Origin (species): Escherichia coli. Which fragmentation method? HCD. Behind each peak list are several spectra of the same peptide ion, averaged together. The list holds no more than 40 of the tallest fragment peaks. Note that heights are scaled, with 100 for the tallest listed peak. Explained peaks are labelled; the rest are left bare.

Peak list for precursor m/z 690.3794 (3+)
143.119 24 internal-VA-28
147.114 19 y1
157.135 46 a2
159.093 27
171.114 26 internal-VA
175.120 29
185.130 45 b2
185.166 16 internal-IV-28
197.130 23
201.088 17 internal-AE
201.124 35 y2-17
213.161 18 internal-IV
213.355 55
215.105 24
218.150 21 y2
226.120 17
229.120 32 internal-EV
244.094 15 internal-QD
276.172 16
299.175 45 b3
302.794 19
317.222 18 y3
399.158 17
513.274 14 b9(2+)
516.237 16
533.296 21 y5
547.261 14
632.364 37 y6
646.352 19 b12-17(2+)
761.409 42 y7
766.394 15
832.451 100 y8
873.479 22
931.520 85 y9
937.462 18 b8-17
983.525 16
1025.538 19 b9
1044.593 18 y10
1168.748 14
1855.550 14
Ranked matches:
  ALNLQDK(+43.01)QAIVAEVSEVAK (prob. 0.99)
Modified residues: carbamylation on K7
Theoretical neutral mass: 2068.1164 Da
Share of listed intensity explained: 69%
Residues the ladder does not order: A1-L2, L4-A9, S15-E16